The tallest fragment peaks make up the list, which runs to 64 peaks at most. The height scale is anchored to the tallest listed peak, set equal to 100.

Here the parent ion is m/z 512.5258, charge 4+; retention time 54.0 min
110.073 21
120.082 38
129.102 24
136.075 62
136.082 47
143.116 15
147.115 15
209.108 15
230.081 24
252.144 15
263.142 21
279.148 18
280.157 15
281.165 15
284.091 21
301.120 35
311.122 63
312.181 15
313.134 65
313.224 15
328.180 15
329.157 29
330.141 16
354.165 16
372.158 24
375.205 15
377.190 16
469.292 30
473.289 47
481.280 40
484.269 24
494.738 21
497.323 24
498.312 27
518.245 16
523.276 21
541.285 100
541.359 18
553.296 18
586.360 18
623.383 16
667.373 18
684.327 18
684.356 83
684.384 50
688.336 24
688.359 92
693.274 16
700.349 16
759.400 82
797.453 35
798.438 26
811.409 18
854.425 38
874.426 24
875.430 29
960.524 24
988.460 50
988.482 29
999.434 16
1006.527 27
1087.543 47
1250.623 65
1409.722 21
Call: KLAANADLYVNDAFGTAHR, 90%
Molecular formula: C90H139N27O28; Monoisotopic mass: 2046.0283 Da; Precursor mass error: +22.3 ppm; Backbone bonds with an ion: 12 of 18; Precursor neutral mass: 2046.074 Da
Annotated peaks:
imm H: 110.073
imm F: 120.082
imm Y: 136.075
internal ND: 230.081
internal YV: 263.142
y2: 312.181
b3: 313.224
b5-NH3: 481.280
y4: 484.269
y9²⁺: 494.738
b5: 498.312
y5-H2O: 523.276
y5: 541.285
b7: 684.356
y6: 688.359
y7: 759.400
b8: 797.453
y8: 874.426
b9: 960.524
y9: 988.460
y10: 1087.543
y11: 1250.623

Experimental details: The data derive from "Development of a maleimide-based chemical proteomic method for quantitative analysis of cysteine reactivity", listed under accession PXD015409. Source organism: Chlamydomonas reinhardtii. The study develops a chemical proteomic method that uses the thiol-specific probe N-propargylmaleimide to label reactive cysteines and quantify site-specific cysteine reactivity. The material is wild-type Chlamydomonas reinhardtii cells grown to mid-log phase. Conditions of this sample: strain: CC-2895 6145c mt-; genotype: wild type; material: cells; medium: Tris-acetate-phosphate (TAP); time: mid-log phase; treatment: N-propargylmaleimide labelling. The peptides come from proteins digested with trypsin. Mass spectrometer: TripleTOF 5600.